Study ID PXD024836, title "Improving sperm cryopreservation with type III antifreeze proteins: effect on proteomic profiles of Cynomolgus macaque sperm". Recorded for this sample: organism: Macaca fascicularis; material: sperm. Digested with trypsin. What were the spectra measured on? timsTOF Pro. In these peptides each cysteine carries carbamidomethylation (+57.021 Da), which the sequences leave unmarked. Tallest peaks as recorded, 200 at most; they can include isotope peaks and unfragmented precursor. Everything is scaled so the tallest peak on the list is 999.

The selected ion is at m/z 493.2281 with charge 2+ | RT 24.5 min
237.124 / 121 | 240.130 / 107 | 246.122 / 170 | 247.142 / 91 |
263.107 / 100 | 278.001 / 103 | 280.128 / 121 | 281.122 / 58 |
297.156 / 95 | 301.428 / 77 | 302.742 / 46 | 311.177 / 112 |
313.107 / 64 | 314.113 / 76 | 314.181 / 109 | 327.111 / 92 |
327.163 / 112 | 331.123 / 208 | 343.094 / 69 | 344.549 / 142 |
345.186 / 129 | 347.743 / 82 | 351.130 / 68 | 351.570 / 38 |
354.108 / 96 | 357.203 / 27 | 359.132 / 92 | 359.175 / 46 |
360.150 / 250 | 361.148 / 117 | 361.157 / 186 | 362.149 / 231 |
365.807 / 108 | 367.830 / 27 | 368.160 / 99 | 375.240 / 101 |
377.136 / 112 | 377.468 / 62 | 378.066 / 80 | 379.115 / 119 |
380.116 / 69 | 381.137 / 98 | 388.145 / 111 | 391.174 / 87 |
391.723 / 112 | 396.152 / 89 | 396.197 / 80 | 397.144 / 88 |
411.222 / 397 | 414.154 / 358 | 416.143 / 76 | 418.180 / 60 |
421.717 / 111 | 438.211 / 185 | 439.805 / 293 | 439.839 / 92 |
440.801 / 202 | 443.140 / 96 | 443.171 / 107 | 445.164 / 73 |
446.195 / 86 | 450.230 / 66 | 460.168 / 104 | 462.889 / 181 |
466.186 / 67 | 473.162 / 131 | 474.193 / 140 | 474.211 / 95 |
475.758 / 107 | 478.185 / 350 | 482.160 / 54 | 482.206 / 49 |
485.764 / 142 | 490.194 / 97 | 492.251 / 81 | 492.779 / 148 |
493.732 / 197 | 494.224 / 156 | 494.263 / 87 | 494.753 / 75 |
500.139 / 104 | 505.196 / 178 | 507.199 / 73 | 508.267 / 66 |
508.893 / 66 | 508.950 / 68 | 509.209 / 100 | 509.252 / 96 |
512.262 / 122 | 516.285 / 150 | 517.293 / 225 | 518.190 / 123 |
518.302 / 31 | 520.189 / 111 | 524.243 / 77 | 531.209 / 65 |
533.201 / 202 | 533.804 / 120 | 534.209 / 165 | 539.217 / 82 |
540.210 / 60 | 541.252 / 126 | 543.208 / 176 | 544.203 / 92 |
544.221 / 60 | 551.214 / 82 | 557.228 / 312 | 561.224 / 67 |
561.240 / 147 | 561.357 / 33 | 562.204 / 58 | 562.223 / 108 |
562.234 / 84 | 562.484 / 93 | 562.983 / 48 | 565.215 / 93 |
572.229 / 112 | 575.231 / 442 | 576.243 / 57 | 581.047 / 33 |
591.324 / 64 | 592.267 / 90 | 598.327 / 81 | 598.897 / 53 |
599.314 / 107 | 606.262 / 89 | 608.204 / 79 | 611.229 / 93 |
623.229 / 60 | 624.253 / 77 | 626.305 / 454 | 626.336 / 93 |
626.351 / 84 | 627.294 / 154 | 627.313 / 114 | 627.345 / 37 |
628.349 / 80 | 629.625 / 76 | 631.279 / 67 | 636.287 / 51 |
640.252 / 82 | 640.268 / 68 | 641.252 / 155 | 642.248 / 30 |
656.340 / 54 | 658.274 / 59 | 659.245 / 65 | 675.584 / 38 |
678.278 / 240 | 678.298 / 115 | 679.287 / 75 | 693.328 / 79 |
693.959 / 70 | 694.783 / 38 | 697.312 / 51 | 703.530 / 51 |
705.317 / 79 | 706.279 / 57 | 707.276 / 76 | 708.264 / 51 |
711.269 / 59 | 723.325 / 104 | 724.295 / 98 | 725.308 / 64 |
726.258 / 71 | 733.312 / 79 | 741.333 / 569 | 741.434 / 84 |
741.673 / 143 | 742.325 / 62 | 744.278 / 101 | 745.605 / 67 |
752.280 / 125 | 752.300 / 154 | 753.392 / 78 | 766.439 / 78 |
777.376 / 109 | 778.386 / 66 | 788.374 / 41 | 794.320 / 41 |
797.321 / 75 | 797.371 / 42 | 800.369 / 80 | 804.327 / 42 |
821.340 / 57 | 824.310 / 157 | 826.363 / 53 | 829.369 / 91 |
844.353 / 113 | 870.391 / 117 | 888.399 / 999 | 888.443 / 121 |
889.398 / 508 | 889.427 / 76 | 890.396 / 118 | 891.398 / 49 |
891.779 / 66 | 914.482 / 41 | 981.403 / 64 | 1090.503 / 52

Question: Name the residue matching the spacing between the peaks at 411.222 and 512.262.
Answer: Between the peaks lies a gap of 101.040, matching threonine (T), for which the residue mass is 101.048.

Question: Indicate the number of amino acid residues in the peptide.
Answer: Residue count: 8.

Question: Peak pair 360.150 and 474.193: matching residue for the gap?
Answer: That is a gap of 114.043, so it matches asparagine (N) (residue mass 114.043).

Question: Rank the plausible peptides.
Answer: PFDNTTYK (0.99)

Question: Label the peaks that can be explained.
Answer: 888.40 y7; 741.33 y6; 889.40 y7 isotope; 626.31 y5; 575.23 b5; 411.22 y3; 478.19 internal FDNT; 557.23 b5-H2O; 360.15 b3; 331.12 internal DNT; 474.19 b4; 512.26 y4; 890.40 y7 2nd isotope; 870.39 y7-H2O; 723.33 y6-H2O; 446.20 a4; 658.27 b6-H2O; 821.34 b7-H2O; 891.40 y7 3rd isotope

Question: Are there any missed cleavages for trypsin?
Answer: The peptide contains none.